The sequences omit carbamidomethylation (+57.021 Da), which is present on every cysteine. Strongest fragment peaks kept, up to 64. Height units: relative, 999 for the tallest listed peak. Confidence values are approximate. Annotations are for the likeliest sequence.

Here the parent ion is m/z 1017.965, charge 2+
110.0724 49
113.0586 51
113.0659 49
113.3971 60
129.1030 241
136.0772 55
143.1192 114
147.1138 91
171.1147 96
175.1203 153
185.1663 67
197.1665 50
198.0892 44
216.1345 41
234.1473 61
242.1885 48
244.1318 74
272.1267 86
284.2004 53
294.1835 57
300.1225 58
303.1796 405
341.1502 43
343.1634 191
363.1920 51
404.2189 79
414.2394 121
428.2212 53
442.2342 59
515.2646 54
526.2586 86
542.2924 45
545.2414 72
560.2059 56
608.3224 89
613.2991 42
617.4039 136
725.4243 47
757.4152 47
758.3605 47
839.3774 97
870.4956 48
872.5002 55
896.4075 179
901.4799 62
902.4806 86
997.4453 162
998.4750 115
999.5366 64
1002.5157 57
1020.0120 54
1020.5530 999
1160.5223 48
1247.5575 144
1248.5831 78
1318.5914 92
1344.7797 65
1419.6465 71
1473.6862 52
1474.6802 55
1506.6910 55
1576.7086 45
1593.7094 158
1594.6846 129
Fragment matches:
y(1)-H2O: 129.1030
imm(Y): 136.0772
a(2): 143.1192
y(1): 147.1138
b(2): 171.1147
y(2)-H2O: 216.1345
y(2): 234.1473
internal GVS: 244.1318
internal VDG: 272.1267
b(4): 343.1634
y(3): 363.1920
a(5): 414.2394
b(5): 442.2342
y(4): 526.2586
y(7): 839.3774
y(8): 896.4075
y(10): 1160.5223
y(11): 1247.5575
y(12): 1318.5914
y(13): 1419.6465
y(14): 1506.6910
y(15): 1593.7094
Top candidate: AVDGVSSTASYTGPSEYESK (confident, 99%)
Modifications: none
Formula: C86H131N21O36
Matched intensity: 35%
Cleavages seen: 14 of 19
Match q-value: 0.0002
Species: Candida albicans
Neutral mass: 2033.915 Da
Residues whose order the peaks leave open: A1-V2, D3-G4, Y11-T12, P14-E16

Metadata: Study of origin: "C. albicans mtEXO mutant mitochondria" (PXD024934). The biological material was derived from Candida albicans. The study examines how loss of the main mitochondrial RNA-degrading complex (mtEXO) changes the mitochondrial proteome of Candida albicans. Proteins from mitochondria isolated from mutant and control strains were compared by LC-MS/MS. Experimental condition: material: isolated mitochondria; extract: FASP trypsin digest. The peptides come from proteins digested with trypsin. MS/MS on LTQ Orbitrap Elite, fragmentation by HCD.